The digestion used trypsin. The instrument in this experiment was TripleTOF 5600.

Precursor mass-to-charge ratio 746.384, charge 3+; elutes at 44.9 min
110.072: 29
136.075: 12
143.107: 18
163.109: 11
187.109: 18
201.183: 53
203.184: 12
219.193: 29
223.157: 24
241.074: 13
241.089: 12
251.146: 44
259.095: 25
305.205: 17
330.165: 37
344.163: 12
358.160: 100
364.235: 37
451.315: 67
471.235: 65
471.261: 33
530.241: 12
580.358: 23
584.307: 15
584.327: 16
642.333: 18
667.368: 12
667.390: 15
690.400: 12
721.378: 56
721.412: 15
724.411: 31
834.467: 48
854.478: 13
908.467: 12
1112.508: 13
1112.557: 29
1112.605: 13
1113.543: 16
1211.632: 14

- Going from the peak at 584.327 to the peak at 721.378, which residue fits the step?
  A difference of 137.051 is observed; it matches histidine (H), residue mass 137.059.

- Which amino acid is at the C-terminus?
  K = lysine.

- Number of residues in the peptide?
  Number of residues: 17.

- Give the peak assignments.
  451.315 is y1, 580.358 is y2, 667.390 is y3, 724.411 is y4, 259.095 is b2, 358.160 is b3, 584.327 is b5, 721.378 is b6, 834.467 is b7, 1112.557 is b9, 1211.632 is b10, 908.467 is y6-NH3, 330.165 is a3, 364.235 is int ILH, 110.072 is imm. H, 136.075 is imm. Y

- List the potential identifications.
  (+42.01)-TDVILHIYDVTNSGSEK(+304.21) [high, 99%]

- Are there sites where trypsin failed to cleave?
  Zero.